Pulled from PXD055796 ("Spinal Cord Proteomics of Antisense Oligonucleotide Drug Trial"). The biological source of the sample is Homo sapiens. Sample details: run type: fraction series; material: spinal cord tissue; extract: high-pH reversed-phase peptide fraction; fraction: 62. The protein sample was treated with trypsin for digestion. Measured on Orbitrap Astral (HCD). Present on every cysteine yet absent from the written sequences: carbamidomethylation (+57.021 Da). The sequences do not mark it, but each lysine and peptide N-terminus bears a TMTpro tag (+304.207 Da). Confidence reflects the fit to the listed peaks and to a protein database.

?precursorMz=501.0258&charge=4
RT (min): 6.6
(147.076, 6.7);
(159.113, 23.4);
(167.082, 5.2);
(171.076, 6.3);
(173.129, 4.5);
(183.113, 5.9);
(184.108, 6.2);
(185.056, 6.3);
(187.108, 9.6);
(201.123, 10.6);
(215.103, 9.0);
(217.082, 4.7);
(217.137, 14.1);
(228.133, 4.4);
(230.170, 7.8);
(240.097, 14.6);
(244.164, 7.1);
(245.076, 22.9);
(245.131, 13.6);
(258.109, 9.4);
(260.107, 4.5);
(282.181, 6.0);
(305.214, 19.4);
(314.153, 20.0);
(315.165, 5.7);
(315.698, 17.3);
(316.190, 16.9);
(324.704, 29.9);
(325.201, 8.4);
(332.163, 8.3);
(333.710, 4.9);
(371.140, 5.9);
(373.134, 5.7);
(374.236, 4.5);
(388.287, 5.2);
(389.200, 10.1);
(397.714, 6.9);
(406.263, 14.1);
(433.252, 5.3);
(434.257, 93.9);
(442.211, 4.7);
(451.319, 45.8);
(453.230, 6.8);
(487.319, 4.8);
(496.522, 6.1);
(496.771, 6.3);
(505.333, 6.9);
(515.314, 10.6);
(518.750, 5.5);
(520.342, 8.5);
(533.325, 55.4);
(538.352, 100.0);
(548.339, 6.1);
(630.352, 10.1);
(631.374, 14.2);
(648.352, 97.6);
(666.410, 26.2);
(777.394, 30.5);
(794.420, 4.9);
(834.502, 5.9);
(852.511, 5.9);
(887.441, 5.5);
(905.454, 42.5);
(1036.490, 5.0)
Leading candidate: EVDEQMLSVQSK (confidence 0.99)
PTMs: only the fixed ones | Elemental formula: C73[13C]14H147N17[15N]4O29S | Theoretical neutral mass: 2000.0745 Da | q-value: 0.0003 | Protein: Tubulin beta-4A chain (TUBB4A, P04350) | Protein positions: 325-336 | Order taken from the database: S8-V9
Annotation:
(147.076, 6.7) "unknown";
(159.113, 23.4) "int SV-28";
(167.082, 5.2) "unknown";
(171.076, 6.3) "unknown";
(173.129, 4.5) "int LS-28";
(183.113, 5.9) "int LS-18";
(184.108, 6.2) "unknown";
(185.056, 6.3) "unknown";
(187.108, 9.6) "int SV";
(201.123, 10.6) "int LS";
(215.103, 9.0) "int VD";
(217.082, 4.7) "int DE-28";
(217.137, 14.1) "int ML-28";
(228.133, 4.4) "int VQ";
(230.170, 7.8) "unknown";
(240.097, 14.6) "int EQ-18";
(244.164, 7.1) "unknown";
(245.076, 22.9) "int DE";
(245.131, 13.6) "int ML";
(258.109, 9.4) "int EQ";
(260.107, 4.5) "int QM";
(282.181, 6.0) "unknown";
(305.214, 19.4) "cleaved tag";
(314.153, 20.0) "int MLS-18";
(315.165, 5.7) "int SVQ";
(315.698, 17.3) "unknown";
(316.190, 16.9) "unknown";
(324.704, 29.9) "y3-18^2";
(325.201, 8.4) "unknown";
(332.163, 8.3) "int MLS";
(333.710, 4.9) "y3^2";
(371.140, 5.9) "unknown";
(373.134, 5.7) "int DEQ";
(374.236, 4.5) "y4-18^2";
(388.287, 5.2) "unknown";
(389.200, 10.1) "unknown";
(397.714, 6.9) "unknown";
(406.263, 14.1) "a1";
(433.252, 5.3) "unknown";
(434.257, 93.9) "b1";
(442.211, 4.7) "unknown";
(451.319, 45.8) "y1";
(453.230, 6.8) "unknown";
(487.319, 4.8) "unknown";
(496.522, 6.1) "precursor-18^4";
(496.771, 6.3) "precursor-17^4";
(505.333, 6.9) "a2";
(515.314, 10.6) "b2-18";
(518.750, 5.5) "unknown";
(520.342, 8.5) "y2-18";
(533.325, 55.4) "b2";
(538.352, 100.0) "y2";
(548.339, 6.1) "unknown";
(630.352, 10.1) "unknown";
(631.374, 14.2) "unknown";
(648.352, 97.6) "b3";
(666.410, 26.2) "y3";
(777.394, 30.5) "b4";
(794.420, 4.9) "unknown";
(834.502, 5.9) "y5-18";
(852.511, 5.9) "y5";
(887.441, 5.5) "b5-18";
(905.454, 42.5) "b5";
(1036.490, 5.0) "b6"